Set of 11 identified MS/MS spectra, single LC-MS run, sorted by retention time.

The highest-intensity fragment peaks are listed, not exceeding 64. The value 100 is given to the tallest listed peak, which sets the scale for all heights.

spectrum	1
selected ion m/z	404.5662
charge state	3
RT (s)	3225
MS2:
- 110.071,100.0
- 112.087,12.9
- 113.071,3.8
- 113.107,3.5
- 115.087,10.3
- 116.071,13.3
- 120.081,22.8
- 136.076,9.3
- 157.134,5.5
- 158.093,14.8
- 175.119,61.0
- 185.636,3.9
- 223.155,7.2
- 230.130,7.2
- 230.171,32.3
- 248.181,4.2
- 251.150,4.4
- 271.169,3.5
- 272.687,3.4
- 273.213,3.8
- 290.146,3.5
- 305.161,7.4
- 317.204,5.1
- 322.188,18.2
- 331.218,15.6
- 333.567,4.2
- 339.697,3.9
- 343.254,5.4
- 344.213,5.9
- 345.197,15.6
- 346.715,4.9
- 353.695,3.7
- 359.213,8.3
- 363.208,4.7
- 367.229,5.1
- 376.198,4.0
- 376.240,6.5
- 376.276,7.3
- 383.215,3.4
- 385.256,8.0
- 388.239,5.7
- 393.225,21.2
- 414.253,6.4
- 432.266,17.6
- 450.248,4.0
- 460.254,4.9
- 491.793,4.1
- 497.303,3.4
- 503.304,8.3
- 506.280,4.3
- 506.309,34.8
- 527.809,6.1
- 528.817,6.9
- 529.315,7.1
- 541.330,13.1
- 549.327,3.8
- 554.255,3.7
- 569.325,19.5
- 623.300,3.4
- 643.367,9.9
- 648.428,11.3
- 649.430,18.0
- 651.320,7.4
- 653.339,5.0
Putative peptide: (+229.16)-TTHHLAFR, secure, 99%
Mods: a TMT 6/10/11-plex tag on the N-terminus | Formula: C52[13C]4H87N16[15N]O13 | Precursor error: -0.5 ppm | Matched intensity: 61% | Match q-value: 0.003
Ion assignments: 110.07 H immonium; 112.09 R-NH3 immonium; 120.08 F immonium; 158.09 y1-NH3; 175.12 y1; 223.16 HL-CO internal; 230.17 cleaved tag; 251.15 HL internal; 305.16 y2-NH3; 322.19 y2; 331.22 b1; 353.70 b4++; 376.20 y3-NH3; 393.23 y3; 414.25 b2-H2O; 432.27 b2; 506.31 y4; 541.33 a3; 569.33 b3; 643.37 y5

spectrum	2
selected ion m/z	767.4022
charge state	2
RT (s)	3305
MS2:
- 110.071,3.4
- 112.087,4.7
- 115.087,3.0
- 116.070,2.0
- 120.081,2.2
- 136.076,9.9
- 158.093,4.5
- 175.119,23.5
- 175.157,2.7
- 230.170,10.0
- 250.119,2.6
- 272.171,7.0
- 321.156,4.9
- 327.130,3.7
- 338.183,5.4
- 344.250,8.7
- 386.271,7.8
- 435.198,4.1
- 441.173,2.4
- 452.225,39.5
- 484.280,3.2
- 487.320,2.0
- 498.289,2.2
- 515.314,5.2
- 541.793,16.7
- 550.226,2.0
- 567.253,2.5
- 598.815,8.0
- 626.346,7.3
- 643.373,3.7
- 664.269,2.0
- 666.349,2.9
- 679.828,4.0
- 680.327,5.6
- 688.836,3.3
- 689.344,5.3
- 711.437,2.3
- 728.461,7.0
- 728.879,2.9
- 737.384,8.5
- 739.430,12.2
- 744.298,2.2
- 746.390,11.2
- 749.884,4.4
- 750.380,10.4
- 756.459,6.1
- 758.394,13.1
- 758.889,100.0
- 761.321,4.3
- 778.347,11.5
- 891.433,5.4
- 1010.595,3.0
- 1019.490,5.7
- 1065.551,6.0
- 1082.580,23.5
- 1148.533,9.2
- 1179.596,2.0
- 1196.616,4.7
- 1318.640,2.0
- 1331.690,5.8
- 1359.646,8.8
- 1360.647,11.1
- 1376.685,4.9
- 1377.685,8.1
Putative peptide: (+229.16)-REQLPNDNYR, secure, 99%
Mods: a TMT 6/10/11-plex tag on the N-terminus | Formula: C62[13C]4H105N20[15N]O21 | Precursor error: +0.0 ppm | Matched intensity: 74% | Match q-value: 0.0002
Ion assignments: 112.09 R-NH3 immonium; 136.08 Y immonium; 158.09 y1-NH3; 175.12 y1; 230.17 cleaved tag; 321.16 y2-NH3; 327.13 PND internal; 338.18 y2; 386.27 b1; 435.20 y3-NH3; 441.17 PNDN internal; 452.23 y3; 484.28 b6++; 487.32 a2; 498.29 b2-NH3; 515.31 b2; 541.79 b7++; 550.23 y4-NH3; 567.25 y4; 598.82 b8++; 626.35 b3-NH3; 643.37 b3; 664.27 y5-NH3; 728.46 a4; 739.43 b4-NH3; 756.46 b4; 758.39 precursor-H2O++; 758.89 precursor-NH3++; 761.32 y6-NH3; 778.35 y6; 891.43 y7; 1019.49 y8; 1065.55 b7-NH3; 1082.58 b7; 1148.53 y9; 1179.60 b8-NH3; 1196.62 b8

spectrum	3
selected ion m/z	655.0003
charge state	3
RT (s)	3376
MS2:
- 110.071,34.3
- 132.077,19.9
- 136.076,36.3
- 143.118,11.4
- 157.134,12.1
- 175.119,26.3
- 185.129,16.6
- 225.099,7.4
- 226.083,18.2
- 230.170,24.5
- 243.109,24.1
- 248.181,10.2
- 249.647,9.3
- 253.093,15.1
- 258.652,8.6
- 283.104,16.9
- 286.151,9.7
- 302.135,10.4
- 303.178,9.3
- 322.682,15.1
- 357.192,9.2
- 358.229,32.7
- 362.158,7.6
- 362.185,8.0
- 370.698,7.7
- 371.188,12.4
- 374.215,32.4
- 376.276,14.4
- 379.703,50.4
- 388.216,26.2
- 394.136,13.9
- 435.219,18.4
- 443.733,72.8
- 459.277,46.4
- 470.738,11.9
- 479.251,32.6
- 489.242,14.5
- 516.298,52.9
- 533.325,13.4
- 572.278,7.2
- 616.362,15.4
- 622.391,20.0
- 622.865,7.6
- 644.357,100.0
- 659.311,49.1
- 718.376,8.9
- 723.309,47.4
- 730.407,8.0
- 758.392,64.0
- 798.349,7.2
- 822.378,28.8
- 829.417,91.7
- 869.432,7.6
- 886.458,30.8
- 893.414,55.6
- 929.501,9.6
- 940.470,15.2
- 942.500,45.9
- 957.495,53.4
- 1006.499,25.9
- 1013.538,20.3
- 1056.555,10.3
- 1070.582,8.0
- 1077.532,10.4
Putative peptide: (+229.16)-QTGQNQAIAVSM(+15.99)DAQR, secure, 99%
Mods: a TMT 6/10/11-plex tag on the N-terminus and oxidation on M12 | Formula: C76[13C]4H136N25[15N]O29S | Precursor error: -0.1 ppm | Matched intensity: 65% | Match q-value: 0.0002 | Organism: Synechococcus elongatus
Ion assignments: 157.13 AI-CO internal; 175.12 y1; 185.13 AI internal; 230.17 cleaved tag; 243.11 QN internal; 286.15 y2-NH3; 303.18 y2; 357.19 y3-NH3; 358.23 b1; 362.16 y6++; 374.22 y3; 459.28 b2; 489.24 y4; 516.30 b3; 572.28 y5-CH4SO; 616.36 a4; 644.36 b4; 659.31 y6-CH4SO; 723.31 y6; 730.41 a5; 758.39 b5; 822.38 y7; 829.42 y8-CH4SO; 869.43 b6-NH3; 886.46 b6; 893.41 y8; 929.50 a7; 940.47 b7-NH3; 942.50 y9-CH4SO; 957.50 b7; 1006.50 y9; 1013.54 y10-CH4SO; 1070.58 b8; 1077.53 y10

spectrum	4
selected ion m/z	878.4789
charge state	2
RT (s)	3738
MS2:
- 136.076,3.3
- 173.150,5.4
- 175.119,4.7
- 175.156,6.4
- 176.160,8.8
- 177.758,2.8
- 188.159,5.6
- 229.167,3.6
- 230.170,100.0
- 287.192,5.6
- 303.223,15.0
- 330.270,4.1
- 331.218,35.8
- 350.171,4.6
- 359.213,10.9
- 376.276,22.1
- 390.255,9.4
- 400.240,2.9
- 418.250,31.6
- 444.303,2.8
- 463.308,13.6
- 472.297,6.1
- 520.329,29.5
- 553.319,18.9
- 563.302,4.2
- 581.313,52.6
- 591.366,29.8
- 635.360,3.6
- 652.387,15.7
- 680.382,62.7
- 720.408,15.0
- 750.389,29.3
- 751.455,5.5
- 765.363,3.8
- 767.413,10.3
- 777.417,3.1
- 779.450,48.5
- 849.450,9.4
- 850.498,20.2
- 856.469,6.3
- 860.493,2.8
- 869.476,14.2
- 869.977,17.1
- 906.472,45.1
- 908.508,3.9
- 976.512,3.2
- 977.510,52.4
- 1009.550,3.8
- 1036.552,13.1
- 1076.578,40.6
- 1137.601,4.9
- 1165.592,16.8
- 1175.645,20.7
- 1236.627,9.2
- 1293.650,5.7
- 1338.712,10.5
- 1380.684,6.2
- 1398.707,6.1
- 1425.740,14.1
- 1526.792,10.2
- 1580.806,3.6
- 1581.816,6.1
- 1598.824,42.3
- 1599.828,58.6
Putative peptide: (+229.16)-TSYVVAGEEAGSK(+229.16), secure, 99%
Mods: a TMT 6/10/11-plex tag on the N-terminus and a TMT 6/10/11-plex tag on K13 | Formula: C71[13C]8H128N16[15N]2O26 | Precursor error: -1.4 ppm | Matched intensity: 74% | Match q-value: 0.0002 | Organism: Synechococcus elongatus
Ion assignments: 136.08 Y immonium; 230.17 cleaved tag; 303.22 a1; 331.22 b1; 350.17 SYV internal; 376.28 y1; 390.26 a2; 400.24 b2-H2O; 418.25 b2; 463.31 y2; 520.33 y3; 553.32 a3; 563.30 b3-H2O; 581.31 b3; 591.37 y4; 652.39 a4; 680.38 b4; 720.41 y5; 751.46 a5; 779.45 b5; 849.45 y6; 869.48 precursor-H2O++; 869.98 precursor-H2O++ M+1; 906.47 y7; 977.51 y8; 1036.55 b8; 1076.58 y9; 1137.60 a9; 1165.59 b9; 1175.65 y10; 1236.63 b10; 1293.65 b11; 1338.71 y11; 1380.68 b12; 1425.74 y12

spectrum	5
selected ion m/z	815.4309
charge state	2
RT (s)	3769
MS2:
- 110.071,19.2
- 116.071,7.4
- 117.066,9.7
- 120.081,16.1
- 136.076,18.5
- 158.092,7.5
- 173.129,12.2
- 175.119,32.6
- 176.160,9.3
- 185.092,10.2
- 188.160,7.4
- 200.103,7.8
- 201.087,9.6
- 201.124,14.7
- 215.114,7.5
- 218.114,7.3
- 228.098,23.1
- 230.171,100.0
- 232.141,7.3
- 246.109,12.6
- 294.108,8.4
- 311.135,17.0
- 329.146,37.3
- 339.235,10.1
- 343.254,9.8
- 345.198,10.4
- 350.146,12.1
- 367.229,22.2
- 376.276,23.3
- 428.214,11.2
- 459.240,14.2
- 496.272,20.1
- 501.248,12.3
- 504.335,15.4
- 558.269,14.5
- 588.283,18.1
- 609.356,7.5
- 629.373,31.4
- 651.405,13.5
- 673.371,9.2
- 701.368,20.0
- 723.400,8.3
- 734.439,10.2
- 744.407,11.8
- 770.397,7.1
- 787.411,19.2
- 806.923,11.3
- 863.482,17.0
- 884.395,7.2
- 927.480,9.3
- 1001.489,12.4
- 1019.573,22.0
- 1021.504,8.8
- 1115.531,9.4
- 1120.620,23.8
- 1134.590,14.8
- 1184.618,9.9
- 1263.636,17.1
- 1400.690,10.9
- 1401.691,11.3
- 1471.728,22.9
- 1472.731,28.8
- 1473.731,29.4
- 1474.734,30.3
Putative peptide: (+229.16)-HELNYDNVALGR, secure, 99%
Mods: a TMT 6/10/11-plex tag on the N-terminus | Formula: C68[13C]4H113N20[15N]O22 | Precursor error: -0.1 ppm | Matched intensity: 43% | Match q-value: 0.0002 | Organism: Synechococcus elongatus
Ion assignments: 110.07 H immonium; 136.08 Y immonium; 158.09 y1-NH3; 175.12 y1; 215.11 y2-NH3; 230.17 cleaved tag; 232.14 y2; 329.15 DNV internal; 339.24 a1; 367.23 b1; 496.27 b2; 501.25 b6++; 558.27 b7++; 609.36 b3; 629.37 y6; 723.40 b4; 744.41 y7; 806.92 precursor-NH3++; 1001.49 b6; 1021.50 y9; 1115.53 b7; 1134.59 y10; 1263.64 y11

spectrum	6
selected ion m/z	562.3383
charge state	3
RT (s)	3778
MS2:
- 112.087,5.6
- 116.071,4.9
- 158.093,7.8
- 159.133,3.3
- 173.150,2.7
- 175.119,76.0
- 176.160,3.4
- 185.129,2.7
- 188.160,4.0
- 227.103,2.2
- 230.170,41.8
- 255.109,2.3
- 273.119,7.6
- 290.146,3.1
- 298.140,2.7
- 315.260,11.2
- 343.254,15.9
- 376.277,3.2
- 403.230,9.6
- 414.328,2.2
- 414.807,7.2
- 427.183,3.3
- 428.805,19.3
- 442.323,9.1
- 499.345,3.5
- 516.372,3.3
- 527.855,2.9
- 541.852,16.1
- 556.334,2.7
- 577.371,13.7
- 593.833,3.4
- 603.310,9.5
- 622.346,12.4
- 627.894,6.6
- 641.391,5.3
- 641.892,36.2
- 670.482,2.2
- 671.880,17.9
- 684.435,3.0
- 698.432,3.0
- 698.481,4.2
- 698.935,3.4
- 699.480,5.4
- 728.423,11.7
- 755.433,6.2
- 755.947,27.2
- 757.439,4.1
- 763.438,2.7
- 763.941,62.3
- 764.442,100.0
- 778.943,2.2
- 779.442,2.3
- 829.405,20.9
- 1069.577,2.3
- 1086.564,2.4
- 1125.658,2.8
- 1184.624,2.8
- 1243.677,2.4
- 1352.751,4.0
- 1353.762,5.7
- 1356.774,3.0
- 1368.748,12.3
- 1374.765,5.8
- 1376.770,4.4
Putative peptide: (+229.16)-LVGK(+229.16)PEAEIDR, secure, 99%
Mods: a TMT 6/10/11-plex tag on the N-terminus and a TMT 6/10/11-plex tag on K4 | Formula: C69[13C]8H131N17[15N]2O22 | Precursor error: +0.3 ppm | Matched intensity: 57% | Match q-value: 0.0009
Ion assignments: 112.09 R-NH3 immonium; 158.09 y1-NH3; 175.12 y1; 227.10 PE internal; 230.17 cleaved tag; 273.12 y2-NH3; 290.15 y2; 298.14 PEA internal; 315.26 a1; 343.25 b1; 403.23 y3; 414.33 a2; 427.18 PEAE internal; 428.81 b4++; 442.32 b2; 499.35 b3; 541.85 b6++; 556.33 precursor-H2O+++; 577.37 b7++; 593.83 y8++; 603.31 y5; 622.35 y9++; 641.39 GK(+229.16)PE internal; 641.89 b8++; 671.88 y10++; 698.43 b9++; 698.94 b9++ M+1; 755.95 b10++; 829.41 y7; 1243.68 y9

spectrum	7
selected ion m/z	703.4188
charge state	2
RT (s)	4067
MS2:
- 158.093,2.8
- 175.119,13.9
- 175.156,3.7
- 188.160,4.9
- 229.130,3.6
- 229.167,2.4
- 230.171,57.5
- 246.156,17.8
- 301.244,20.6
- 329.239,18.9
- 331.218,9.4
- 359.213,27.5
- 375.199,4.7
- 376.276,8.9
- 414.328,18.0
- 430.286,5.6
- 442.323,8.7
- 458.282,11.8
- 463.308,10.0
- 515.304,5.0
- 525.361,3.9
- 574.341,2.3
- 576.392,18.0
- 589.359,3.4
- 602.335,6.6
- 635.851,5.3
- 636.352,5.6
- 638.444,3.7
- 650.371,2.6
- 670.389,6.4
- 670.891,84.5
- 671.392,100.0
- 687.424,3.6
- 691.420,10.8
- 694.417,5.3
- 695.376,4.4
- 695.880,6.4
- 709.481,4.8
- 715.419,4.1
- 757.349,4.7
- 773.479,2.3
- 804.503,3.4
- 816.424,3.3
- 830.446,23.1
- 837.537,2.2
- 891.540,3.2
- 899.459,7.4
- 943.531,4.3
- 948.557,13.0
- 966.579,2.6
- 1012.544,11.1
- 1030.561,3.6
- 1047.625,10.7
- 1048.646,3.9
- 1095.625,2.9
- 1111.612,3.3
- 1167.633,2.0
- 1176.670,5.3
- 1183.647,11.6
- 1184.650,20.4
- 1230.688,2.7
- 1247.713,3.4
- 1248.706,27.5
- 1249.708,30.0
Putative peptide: (+229.16)-EVGSIDLSK(+229.16), secure, 99%
Mods: a TMT 6/10/11-plex tag on the N-terminus and a TMT 6/10/11-plex tag on K9 | Formula: C56[13C]8H110N12[15N]2O20 | Precursor error: +0.0 ppm | Matched intensity: 35% | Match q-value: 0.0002 | Organism: Synechococcus elongatus
Ion assignments: 230.17 cleaved tag; 331.22 a1; 359.21 b1; 376.28 y1; 430.29 a2; 458.28 b2; 463.31 y2; 515.30 b3; 574.34 a4; 576.39 y3; 602.34 b4; 687.42 a5; 691.42 y4; 694.42 precursor-H2O++; 715.42 b5; 804.50 y5; 830.45 b6; 891.54 y6; 943.53 b7; 948.56 y7; 1012.54 b8-H2O; 1030.56 b8; 1047.63 y8; 1048.65 y8 M+1
Another precursor seems to contribute: (+229.16)-VIM(+15.99)LAQEEAR, 2+, precursor 702.89. Ions: 175.12 y1; 246.16 y2; 375.20 y3; 442.32 b2; 589.36 b3; 773.48 b5; 816.42 y7

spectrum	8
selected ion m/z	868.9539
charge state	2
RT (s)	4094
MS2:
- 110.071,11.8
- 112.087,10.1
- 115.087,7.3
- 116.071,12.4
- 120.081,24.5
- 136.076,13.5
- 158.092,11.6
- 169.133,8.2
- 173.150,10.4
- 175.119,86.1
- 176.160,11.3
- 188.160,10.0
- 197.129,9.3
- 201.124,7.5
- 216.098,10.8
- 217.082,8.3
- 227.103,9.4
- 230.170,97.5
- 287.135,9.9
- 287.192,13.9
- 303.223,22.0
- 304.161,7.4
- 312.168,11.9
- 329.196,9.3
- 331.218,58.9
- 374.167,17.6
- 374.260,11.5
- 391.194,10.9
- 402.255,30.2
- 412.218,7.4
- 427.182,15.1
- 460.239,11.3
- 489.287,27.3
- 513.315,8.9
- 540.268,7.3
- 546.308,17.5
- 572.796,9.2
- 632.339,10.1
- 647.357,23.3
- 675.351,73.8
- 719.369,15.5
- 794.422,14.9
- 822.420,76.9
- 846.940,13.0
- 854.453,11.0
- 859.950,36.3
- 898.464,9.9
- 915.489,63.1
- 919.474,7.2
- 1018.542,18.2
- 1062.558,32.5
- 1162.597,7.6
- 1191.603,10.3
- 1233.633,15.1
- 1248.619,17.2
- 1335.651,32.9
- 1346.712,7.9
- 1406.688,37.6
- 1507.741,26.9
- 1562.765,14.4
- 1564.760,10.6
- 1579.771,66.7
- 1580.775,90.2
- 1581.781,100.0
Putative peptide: (+229.16)-TASGEFPVSGALSER, secure, 99%
Mods: a TMT 6/10/11-plex tag on the N-terminus | Formula: C72[13C]4H122N19[15N]O26 | Precursor error: -0.6 ppm | Matched intensity: 67% | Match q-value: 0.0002 | Organism: Synechococcus elongatus
Ion assignments: 112.09 R-NH3 immonium; 120.08 F immonium; 158.09 y1-NH3; 169.13 PV-CO internal; 175.12 y1; 197.13 PV internal; 201.12 LS internal; 216.10 ASG internal; 217.08 SE internal; 230.17 cleaved tag; 287.14 y2-NH3; 303.22 a1; 304.16 y2; 331.22 b1; 374.17 y3-NH3; 374.26 a2; 391.19 y3; 402.26 b2; 412.22 PVSGA internal; 489.29 b3; 546.31 b4; 632.34 y6; 647.36 a5; 675.35 b5; 719.37 y7; 794.42 a6; 822.42 b6; 859.95 precursor-H2O++; 898.46 y9-NH3; 915.49 y9; 919.47 b7; 1018.54 b8; 1062.56 y10; 1162.60 b10; 1191.60 y11; 1233.63 b11; 1248.62 y12; 1335.65 y13; 1346.71 b12; 1406.69 y14

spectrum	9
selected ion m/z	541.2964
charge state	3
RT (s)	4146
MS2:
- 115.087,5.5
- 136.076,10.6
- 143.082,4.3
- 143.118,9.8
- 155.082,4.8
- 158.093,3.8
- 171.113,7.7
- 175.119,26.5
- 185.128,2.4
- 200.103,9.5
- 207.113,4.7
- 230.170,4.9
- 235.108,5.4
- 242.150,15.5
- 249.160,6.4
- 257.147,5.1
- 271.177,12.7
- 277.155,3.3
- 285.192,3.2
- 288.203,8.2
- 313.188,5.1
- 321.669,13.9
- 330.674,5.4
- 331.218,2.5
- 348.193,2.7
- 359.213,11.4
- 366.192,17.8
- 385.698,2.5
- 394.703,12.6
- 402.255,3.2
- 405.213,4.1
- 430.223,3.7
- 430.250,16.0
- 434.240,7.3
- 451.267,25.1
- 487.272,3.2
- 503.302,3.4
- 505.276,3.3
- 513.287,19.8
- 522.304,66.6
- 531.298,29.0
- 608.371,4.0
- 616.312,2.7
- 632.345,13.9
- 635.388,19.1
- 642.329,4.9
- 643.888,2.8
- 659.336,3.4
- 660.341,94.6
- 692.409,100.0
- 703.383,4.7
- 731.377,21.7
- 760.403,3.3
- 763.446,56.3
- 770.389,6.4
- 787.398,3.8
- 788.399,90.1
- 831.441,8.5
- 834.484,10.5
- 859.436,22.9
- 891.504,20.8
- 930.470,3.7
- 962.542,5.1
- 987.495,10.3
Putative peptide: (+229.16)-EATEAGAAGLAYIR, secure, 99%
Mods: a TMT 6/10/11-plex tag on the N-terminus | Formula: C68[13C]4H117N18[15N]O23 | Precursor error: -0.0 ppm | Matched intensity: 90% | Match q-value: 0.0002
Ion assignments: 115.09 AA-CO internal; 136.08 Y immonium; 143.08 AA internal; 143.12 GL-CO internal; 158.09 y1-NH3; 171.11 GL internal; 175.12 y1; 185.13 LA internal; 200.10 AGA internal; 207.11 AY-CO internal; 230.17 cleaved tag; 235.11 AY internal; 242.15 AGL internal; 249.16 YI-CO internal; 271.18 y2-NH3; 277.16 YI internal; 288.20 y2; 313.19 AAGL internal; 331.22 a1; 348.19 LAY internal; 359.21 b1; 402.26 a2; 405.21 GLAY internal; 430.25 b2; 434.24 y3-NH3; 451.27 y3; 503.30 a3; 505.28 y4-NH3; 513.29 b3-H2O; 522.30 y4; 531.30 b3; 632.35 a4; 635.39 y5; 642.33 b4-H2O; 660.34 b4; 692.41 y6; 703.38 a5; 731.38 b5; 760.40 a6; 763.45 y7; 770.39 b6-H2O; 788.40 b6; 831.44 a7; 834.48 y8; 859.44 b7; 891.50 y9; 930.47 b8; 962.54 y10; 987.50 b9

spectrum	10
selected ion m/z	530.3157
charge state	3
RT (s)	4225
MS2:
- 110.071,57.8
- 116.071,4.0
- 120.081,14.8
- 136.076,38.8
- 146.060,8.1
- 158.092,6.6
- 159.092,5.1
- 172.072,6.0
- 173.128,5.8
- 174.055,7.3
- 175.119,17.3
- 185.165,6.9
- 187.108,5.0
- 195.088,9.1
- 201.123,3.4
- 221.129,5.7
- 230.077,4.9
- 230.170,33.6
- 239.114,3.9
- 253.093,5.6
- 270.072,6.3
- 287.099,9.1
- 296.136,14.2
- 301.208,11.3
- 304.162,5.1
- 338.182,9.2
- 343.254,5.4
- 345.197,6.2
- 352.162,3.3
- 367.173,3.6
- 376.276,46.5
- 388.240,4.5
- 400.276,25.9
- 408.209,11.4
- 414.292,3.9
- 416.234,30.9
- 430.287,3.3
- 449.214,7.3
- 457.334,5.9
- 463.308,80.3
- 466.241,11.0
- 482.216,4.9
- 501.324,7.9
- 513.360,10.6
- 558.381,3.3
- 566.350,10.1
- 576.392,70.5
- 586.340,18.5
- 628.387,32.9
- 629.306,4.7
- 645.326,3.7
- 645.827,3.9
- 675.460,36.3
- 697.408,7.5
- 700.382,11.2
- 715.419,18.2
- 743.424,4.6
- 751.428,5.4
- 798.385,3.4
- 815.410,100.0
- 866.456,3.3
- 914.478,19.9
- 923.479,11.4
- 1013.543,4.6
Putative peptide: (+229.16)-DALGNDVVLSK(+229.16), secure, 99%
Mods: a TMT 6/10/11-plex tag on the N-terminus and a TMT 6/10/11-plex tag on K11 | Formula: C64[13C]8H123N15[15N]2O22 | Precursor error: +0.9 ppm | Matched intensity: 53% | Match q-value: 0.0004 | Organism: Synechococcus elongatus
Ion assignments: 172.07 GN internal; 173.13 LS-CO internal; 201.12 LS internal; 230.08 ND internal; 230.17 cleaved tag; 287.10 GND internal; 345.20 b1; 376.28 y1; 388.24 a2; 416.23 b2; 463.31 y2; 501.32 a3; 558.38 y3-H2O; 576.39 y3; 586.34 b4; 675.46 y4; 700.38 b5; 798.39 b6-NH3; 815.41 b6; 914.48 b7; 1013.54 b8

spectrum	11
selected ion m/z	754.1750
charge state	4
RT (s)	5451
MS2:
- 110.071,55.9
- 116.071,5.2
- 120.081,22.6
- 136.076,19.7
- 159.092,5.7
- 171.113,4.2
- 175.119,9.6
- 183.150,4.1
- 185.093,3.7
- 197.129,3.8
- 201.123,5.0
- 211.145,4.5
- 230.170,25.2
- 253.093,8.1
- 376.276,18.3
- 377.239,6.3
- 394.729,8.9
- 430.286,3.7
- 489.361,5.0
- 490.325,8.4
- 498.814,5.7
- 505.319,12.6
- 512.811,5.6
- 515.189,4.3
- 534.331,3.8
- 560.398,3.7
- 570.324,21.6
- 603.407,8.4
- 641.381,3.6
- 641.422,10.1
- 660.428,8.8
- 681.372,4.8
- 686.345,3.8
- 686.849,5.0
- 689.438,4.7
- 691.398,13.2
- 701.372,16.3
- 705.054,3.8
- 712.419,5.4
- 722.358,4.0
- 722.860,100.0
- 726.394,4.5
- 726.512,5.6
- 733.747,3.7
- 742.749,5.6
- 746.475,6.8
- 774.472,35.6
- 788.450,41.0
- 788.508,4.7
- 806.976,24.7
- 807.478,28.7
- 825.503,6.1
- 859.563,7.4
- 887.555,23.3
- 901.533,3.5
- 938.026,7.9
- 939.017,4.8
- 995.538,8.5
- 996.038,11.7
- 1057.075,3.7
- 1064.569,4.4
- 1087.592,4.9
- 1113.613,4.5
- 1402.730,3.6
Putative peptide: (+229.16)-FLLGNLHDFDPAK(+229.16)DALPWEK(+229.16), secure, 99%
Mods: a TMT 6/10/11-plex tag on the N-terminus, a TMT 6/10/11-plex tag on K13 and a TMT 6/10/11-plex tag on K20 | Formula: C134[13C]12H220N29[15N]3O36 | Precursor error: +0.9 ppm | Matched intensity: 69% | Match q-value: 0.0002 | Organism: Synechococcus sp.
Ion assignments: 110.07 H immonium; 120.08 F immonium; 159.09 W immonium; 171.11 LG internal; 183.15 LP-CO internal; 211.15 LP internal; 230.17 cleaved tag; 253.09 HD internal; 376.28 y1; 377.24 b1; 394.73 y4++; 490.33 b2; 505.32 y2; 512.81 b7++; 515.19 HDFD internal; 570.32 b8++; 603.41 b3; 641.38 DPAK(+229.16) internal; 660.43 b4; 681.37 b14+++; 691.40 y3; 701.37 b10++; 705.05 b15+++; 712.42 PAK(+229.16)DA internal; 742.75 b16+++; 746.48 a5; 774.47 b5; 788.45 y4; 806.98 y10++; 807.48 y10++ M+1; 825.50 PAK(+229.16)DAL internal; 859.56 a6; 887.56 b6; 901.53 y5; 938.03 y12++; 995.54 y13++; 996.04 y13++ M+1; 1057.08 b15++; 1087.59 y7; 1113.61 b16++

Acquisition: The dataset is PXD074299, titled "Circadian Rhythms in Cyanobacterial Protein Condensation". The origin of the sample is Synechococcus elongatus PCC 7942 = FACHB-805. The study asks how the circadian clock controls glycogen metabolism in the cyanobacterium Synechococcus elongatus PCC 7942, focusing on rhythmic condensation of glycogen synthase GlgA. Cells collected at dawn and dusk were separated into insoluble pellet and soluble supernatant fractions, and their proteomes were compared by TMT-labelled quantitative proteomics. Sample details: strain: PCC 7942; time: dawn; extract: soluble supernatant fraction. Enzymatic digestion was performed using trypsin. Measured on Orbitrap Fusion Lumos (HCD).